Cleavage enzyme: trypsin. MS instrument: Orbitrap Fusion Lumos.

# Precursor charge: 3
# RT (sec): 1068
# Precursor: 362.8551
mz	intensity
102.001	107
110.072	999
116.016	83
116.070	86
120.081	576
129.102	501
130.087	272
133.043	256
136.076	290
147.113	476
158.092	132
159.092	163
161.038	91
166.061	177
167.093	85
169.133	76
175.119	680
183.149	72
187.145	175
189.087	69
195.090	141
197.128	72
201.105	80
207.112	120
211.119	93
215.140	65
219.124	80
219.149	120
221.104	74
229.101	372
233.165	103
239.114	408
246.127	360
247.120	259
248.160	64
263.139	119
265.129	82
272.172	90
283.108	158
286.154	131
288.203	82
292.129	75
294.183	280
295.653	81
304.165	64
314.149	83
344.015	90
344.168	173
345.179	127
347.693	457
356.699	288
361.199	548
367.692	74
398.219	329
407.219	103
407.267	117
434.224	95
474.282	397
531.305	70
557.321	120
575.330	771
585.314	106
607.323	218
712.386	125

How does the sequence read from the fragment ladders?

The neutral mass calculated from the precursor m/z 362.8551 and charge 3+ is 1085.543 Da.

Series: y; read from: C-terminus; start: water plus a proton (19.018):
y1 175.119: +156.101 = R
y2 361.199: +186.080 = W
y3 474.282: +113.083 = L/I
y4 575.330: +101.048 = T
y5 712.386: +137.056 = H
Step from the final y ion to the whole peptide (MH+): 374.16 = a gap of unknown composition

Result: [374.16 Da]HTLWR, incomplete where a mass is shown. Read L as L or I.

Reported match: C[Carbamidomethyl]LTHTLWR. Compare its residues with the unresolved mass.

The gap of 374.16 is C[Carbamidomethyl]LT, calculated 374.162.
Calculated mass 1085.544 Da; observed 1085.543 Da.

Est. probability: 99%
Identified fragments:
Imm-H	110.07
y4	575.33
y1	175.12
y2	361.20
y5-H2O^2+	347.69
int. TH	239.11
y3	474.28
a2	246.13
y6-H2O^2+	398.22
y5^2+	356.70
a1	133.04
int. LT-CO	187.15
y2-NH3	344.17
Imm-W	159.09
y1-NH3	158.09
y5	712.39
y4-H2O	557.32
y6^2+	407.22
int. TH-CO	211.12
int. TH-H2O	221.10
int. LT-H2O	197.13
int. LT	215.14